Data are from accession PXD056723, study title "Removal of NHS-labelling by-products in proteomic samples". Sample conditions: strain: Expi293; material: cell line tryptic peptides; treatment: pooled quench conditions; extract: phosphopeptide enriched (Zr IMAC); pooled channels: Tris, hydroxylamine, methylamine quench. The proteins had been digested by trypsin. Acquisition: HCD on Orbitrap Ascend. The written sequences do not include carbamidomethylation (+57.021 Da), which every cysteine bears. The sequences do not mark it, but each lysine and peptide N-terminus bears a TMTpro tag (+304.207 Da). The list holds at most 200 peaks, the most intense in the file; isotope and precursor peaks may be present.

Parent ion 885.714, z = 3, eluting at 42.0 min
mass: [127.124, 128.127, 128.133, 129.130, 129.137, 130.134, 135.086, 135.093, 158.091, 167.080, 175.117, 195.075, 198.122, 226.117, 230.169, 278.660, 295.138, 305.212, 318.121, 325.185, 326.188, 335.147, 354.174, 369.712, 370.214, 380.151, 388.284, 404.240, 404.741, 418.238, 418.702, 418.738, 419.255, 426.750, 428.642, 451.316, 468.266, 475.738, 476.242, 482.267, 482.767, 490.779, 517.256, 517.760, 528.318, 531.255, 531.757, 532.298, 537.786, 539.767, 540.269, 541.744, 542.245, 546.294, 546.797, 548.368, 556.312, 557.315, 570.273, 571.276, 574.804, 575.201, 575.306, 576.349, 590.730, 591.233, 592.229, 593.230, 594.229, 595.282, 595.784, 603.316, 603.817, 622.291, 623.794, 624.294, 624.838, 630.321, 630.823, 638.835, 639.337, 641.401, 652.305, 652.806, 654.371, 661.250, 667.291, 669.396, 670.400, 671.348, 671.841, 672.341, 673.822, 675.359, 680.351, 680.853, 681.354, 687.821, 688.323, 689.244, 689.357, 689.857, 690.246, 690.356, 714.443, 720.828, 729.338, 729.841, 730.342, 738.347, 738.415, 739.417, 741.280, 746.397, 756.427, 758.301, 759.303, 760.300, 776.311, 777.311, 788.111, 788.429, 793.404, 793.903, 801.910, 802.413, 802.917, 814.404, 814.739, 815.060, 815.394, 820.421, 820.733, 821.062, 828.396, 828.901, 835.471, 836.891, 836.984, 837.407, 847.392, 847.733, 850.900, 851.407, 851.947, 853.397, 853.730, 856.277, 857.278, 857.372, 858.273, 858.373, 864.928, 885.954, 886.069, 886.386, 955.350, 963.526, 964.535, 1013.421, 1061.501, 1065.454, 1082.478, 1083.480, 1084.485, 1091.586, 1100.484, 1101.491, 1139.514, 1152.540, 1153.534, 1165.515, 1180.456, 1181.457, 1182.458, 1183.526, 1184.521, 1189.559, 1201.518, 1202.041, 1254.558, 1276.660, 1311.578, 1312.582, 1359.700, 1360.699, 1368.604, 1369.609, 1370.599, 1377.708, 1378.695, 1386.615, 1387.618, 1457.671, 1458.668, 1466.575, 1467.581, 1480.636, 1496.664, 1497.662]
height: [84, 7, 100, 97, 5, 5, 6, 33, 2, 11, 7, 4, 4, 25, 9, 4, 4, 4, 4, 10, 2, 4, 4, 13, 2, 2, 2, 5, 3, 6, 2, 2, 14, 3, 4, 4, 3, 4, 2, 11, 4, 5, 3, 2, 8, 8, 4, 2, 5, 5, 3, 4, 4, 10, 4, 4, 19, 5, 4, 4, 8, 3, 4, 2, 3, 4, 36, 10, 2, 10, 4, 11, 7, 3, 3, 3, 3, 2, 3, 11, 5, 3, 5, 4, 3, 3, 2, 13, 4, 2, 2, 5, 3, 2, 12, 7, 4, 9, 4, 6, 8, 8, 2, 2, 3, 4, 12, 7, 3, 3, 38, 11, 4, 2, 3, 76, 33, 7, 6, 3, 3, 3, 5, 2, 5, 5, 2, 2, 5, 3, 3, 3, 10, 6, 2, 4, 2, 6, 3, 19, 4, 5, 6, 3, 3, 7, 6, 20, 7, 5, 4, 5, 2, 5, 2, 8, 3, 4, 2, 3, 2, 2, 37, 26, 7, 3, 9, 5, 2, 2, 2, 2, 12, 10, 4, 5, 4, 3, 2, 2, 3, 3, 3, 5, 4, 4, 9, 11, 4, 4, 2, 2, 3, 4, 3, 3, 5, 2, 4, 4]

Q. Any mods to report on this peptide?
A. Yes. Mods: phosphorylation on S4 and phosphorylation on S16.

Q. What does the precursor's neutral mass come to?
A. 2654.120 Da, from (m/z − 1.00728) × 3.

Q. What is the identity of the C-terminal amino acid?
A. Arginine, i.e. R.

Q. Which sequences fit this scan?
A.
  NHLS[Phospho]PQQGGATPQVPS[Phospho]PCCR | firm

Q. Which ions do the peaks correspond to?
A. y1 175.117 | y2 335.147 | y4 592.229 | y6 856.277 | y6^2 428.642 | y7 955.350 | y9 1180.456 | y9^2 590.730 | y13 1466.575 | b1 419.255 | b2 556.312 | b2^2 278.660 | b3 669.396 | b4^2 418.702 | b6 1061.501 | b6^2 531.255 | b7 1189.559 | b7^2 595.282 | b8^2 623.794 | b9^2 652.305 | b10^2 687.821 | b11^2 738.347 | b13^2 850.900 | y1-NH3 158.091 | y2-NH3 318.121 | y4-NH3 575.201 | y5-H3PO4 661.250 | y6-H3PO4 758.301 | y7-H3PO4 857.372 | y9-H3PO4 1082.478 | y9-H3PO4^2 541.744 | y10-H3PO4 1183.526 | y11-H3PO4 1254.558 | y12-H3PO4 1311.578 | y13-H3PO4 1368.604 | y14-H3PO4 1496.664 | b4-H3PO4 738.415 | b4-H3PO4^2 369.712 | b5-H3PO4 835.471 | b5-H3PO4^2 418.238 | b6-H3PO4 963.526 | b6-H3PO4^2 482.267 | b7-H3PO4 1091.586 | b7-H3PO4^2 546.294 | b8-H3PO4^2 574.804 | b9-H3PO4^2 603.316 | b10-H3PO4 1276.660 | b10-H3PO4^2 638.835 | b11-H3PO4 1377.708 | b11-H2O 1457.671 | b11-H3PO4^2 689.357 | b11-H2O^2 729.338 | b13-H3PO4^2 801.910 | a2 528.318 | a3 641.401 | int PQ-CO 198.122 | int PQ 226.117 | int PQV 325.185 | int PQQ 354.174 | cleaved tag 305.212 | reporter ion 127.124 | reporter ion 128.127 | reporter ion 128.133 | reporter ion 129.130 | reporter ion 129.137 | reporter ion 130.134 | int PQV isotope 326.188 | b4-H3PO4^2 isotope 370.214 | b5-H3PO4^2 isotope 418.738 | b6-H3PO4^2 isotope 482.767 | b6^2 isotope 531.757 | y9-H3PO4^2 isotope 542.245 | b7-H3PO4^2 isotope 546.797 | b2 isotope 557.315 | b8-H3PO4^2 isotope 575.306 | y9^2 isotope 591.233 | y4 isotope 593.230 | y4 2nd isotope 594.229 | b7^2 isotope 595.784 | b9-H3PO4^2 isotope 603.817 | b8^2 isotope 624.294 | b10-H3PO4^2 isotope 639.337 | b9^2 isotope 652.806 | b3 isotope 670.400 | b10^2 isotope 688.323 | b11-H3PO4^2 isotope 689.857 | b11-H3PO4^2 2nd isotope 690.356 | b11-H2O^2 isotope 729.841 | b11-H2O^2 2nd isotope 730.342 | b4-H3PO4 isotope 739.417 | y6-H3PO4 isotope 759.303 | y6-H3PO4 2nd isotope 760.300 | b13-H3PO4^2 isotope 802.413 | b13-H3PO4^2 2nd isotope 802.917 | b13^2 isotope 851.407 | y6 isotope 857.278 | y6 2nd isotope 858.273 | y7-H3PO4 isotope 858.373 | b6-H3PO4 isotope 964.535 | y9-H3PO4 isotope 1083.480 | y9-H3PO4 2nd isotope 1084.485 | y9 isotope 1181.457 | y9 2nd isotope 1182.458 | y10-H3PO4 isotope 1184.521 | y13-H3PO4 isotope 1369.609 | b11-H2O isotope 1458.668 | y13 isotope 1467.581 | y14-H3PO4 isotope 1497.662

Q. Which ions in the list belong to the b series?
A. b1, b2, b3, b4, b6, b7, b8, b9, b10, b11 and b13.

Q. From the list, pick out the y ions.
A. y1, y2, y4, y6, y7, y9 and y13.

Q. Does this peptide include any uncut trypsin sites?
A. None present.

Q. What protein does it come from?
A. Sentrin-specific protease 3 (SENP3, Q9H4L4, Homo sapiens), residues 166 to 185.